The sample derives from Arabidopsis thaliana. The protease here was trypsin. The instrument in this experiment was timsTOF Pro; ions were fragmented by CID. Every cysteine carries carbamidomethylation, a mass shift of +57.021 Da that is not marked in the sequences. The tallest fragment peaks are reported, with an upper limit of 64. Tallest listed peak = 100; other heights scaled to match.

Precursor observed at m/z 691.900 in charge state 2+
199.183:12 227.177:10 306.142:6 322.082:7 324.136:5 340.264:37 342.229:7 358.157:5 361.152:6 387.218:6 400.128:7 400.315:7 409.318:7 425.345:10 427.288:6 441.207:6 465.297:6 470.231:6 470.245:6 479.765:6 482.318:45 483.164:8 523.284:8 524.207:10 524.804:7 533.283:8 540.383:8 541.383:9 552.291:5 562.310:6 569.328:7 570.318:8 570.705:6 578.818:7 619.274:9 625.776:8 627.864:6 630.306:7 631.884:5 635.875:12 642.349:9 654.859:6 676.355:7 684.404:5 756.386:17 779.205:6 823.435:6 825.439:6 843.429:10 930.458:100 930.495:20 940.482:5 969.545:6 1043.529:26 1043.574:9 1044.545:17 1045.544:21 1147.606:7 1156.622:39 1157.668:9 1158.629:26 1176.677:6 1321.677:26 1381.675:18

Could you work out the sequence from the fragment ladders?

Neutral mass 1381.785 Da (precursor m/z 691.900, 2+).

The y series goes from the C-terminus, and its starting value is water plus a proton (19.018):
y ion 482.318: +463.300 = a gap, left open
y ion 642.349: +160.031 = C(+57.02)
y ion 756.386: +114.037 = N
y ion 843.429: +87.043 = S
y ion 930.458: +87.029 = S
y ion 1043.529: +113.071 = L/I
y ion 1156.622: +113.093 = L/I
Taking the last y ion from MH+ leaves 226.17 = tentatively L/I + L/I

Starting from a proton (1.007), the b series reads from the N-terminus:
b2 227.177: +226.170 = tentatively L/I + L/I
b3 340.264: +113.087 = L/I
b5 540.383: +200.119 = perhaps L/I + S, or T + V (order unknown)

What the steps support is [gap 226.170]LLSSNC[gap 463.300]; they leave the rest open. Mass does not tell L from I, so L stands for either.

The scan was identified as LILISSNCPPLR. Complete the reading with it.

Gap 226.170 -> LI (226.168)
Gap 463.300 -> PPLR (463.291)
Total: 1381.775 Da calculated, 1381.785 Da from the precursor.

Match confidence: 0.99
Peaks accounted for: y8 930.458, y4 482.318, y10 1156.622, b3 340.264, y9 1043.529, y6 756.386, a2 199.183, b2 227.177, y7 843.429, y5 642.349, b5 540.383, y10(2+) 578.818, y4-NH3 465.297